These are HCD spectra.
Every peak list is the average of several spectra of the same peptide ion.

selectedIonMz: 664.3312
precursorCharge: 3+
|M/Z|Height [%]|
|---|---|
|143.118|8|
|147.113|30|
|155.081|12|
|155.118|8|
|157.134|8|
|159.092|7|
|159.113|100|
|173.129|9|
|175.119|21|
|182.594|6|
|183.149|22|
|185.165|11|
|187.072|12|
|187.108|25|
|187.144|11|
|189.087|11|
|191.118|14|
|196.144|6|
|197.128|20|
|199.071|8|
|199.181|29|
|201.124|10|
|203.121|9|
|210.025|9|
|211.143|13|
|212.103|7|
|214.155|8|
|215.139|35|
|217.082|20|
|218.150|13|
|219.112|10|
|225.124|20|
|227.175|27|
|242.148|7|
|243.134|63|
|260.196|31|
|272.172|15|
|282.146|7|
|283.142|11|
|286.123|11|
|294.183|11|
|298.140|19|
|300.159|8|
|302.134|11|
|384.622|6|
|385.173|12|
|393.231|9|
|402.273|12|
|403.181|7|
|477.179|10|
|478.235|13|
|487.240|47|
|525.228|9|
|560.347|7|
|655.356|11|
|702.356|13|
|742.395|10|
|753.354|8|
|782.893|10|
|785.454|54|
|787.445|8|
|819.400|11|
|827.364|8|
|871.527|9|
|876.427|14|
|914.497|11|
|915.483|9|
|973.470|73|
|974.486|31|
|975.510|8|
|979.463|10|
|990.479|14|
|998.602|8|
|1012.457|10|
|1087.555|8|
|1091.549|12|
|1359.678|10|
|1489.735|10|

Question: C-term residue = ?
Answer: The residue is lysine (K).

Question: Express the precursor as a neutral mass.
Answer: The m/z less the proton mass (1.00728), all multiplied by 3, is 1989.972 Da.

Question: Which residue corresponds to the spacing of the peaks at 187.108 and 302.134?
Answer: A gap of 115.026 fits aspartate (D), residue mass 115.027.

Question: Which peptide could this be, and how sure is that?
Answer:
#1 SVDTVMGPLTWDEKGDLK (high, 99%)

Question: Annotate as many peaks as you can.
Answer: 147.113 = y1; 260.196 = y2; 560.347 = y5; 990.479 = y8; 1091.549 = y9; 1489.735 = y13; 187.108 = b2; 302.134 = b3; 403.181 = b4; 973.470 = y8-NH3; 487.240 = y8-NH3^2; 385.173 = b4-H2O; 159.113 = a2; 286.123 = internal MGP; 159.092 = immonium W; 974.486 = y8-NH3 isotope

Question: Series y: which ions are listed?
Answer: y1, y2, y5, y8, y9 and y13.

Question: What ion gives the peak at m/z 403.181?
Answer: The ion b4 gives the peak at m/z 403.181; it corresponds to the first 4 residues (SVDT), charge 1+.